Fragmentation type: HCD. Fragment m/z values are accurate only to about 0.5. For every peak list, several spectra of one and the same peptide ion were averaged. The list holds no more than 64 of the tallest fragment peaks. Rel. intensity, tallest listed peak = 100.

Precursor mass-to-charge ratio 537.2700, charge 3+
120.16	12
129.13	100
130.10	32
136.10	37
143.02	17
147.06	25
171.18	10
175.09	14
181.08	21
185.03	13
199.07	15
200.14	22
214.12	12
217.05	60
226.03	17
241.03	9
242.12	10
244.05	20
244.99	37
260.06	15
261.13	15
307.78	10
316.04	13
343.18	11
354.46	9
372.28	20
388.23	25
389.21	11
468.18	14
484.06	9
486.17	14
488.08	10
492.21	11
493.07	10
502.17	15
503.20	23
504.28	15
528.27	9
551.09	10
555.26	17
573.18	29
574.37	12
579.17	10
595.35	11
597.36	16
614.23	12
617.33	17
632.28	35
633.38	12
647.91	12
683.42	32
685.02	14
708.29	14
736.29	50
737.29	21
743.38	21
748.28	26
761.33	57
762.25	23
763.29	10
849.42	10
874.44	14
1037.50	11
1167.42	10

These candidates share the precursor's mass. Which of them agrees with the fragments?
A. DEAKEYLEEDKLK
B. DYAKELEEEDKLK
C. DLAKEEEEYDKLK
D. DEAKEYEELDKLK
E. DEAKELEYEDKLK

Candidate A.

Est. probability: 0.99
Labelled peaks: 129.13 is y_1-H2O | 136.10 is immonium Y | 147.06 is y_1 | 217.05 is a_2 | 242.12 is y_2-H2O | 244.99 is b_2 | 260.06 is y_2 | 316.04 is b_3 | 372.28 is y_6-H2O 2+ | 388.23 is y_3 | 503.20 is y_4 | 555.26 is b_5-H2O | 573.18 is b_5 | 574.37 is b_5 iso1 | 632.28 is y_5 | 633.38 is y_5 iso1 | 647.91 is y_10 2+ | 683.42 is y_11 2+ | 736.29 is b_6 | 737.29 is b_6 iso1 | 743.38 is y_6-H2O | 748.28 is y_12 2+ | 761.33 is y_6 | 762.25 is y_6 iso1 | 849.42 is b_7 | 874.44 is y_7 | 1037.50 is y_8